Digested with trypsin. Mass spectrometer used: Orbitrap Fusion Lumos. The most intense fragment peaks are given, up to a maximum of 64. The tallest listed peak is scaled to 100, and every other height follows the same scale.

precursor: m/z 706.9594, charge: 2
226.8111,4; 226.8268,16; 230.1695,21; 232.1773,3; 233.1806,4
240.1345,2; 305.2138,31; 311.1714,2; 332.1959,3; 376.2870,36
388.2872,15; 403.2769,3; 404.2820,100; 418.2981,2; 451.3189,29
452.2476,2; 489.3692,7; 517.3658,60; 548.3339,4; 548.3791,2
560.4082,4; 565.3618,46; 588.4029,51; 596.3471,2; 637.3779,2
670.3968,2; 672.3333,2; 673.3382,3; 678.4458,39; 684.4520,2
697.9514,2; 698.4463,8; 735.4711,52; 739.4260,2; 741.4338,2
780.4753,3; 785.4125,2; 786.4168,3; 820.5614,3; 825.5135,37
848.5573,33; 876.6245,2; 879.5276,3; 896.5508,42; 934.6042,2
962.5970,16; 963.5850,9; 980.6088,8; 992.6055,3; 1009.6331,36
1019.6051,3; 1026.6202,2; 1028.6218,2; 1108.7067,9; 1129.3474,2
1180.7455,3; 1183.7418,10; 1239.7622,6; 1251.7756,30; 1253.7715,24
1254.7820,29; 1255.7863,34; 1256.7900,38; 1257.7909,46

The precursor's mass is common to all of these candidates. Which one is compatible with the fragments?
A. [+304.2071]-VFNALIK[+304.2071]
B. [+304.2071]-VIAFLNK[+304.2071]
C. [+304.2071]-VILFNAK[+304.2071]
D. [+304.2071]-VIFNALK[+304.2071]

Result: B, [+304.2071]-VIAFLNK[+304.2071]. b and y ions matched: 4 for A, 12 for B, 6 for C and 6 for D.

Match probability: 0.99
Fragment matches:
tag ion: 305.2138
int(IAF): 332.1959
a1: 376.2870
b1: 404.2820
y1: 451.3189
a2: 489.3692
b2: 517.3658
y2-NH3: 548.3339
a3: 560.4082
y2: 565.3618
b3: 588.4029
y3: 678.4458
prec-H2O^2+: 697.9514
prec-NH3^2+: 698.4463
b4: 735.4711
a5: 820.5614
y4: 825.5135
b5: 848.5573
y5-NH3: 879.5276
y5: 896.5508
a6: 934.6042
b6: 962.5970
y6-NH3: 992.6055
y6: 1009.6331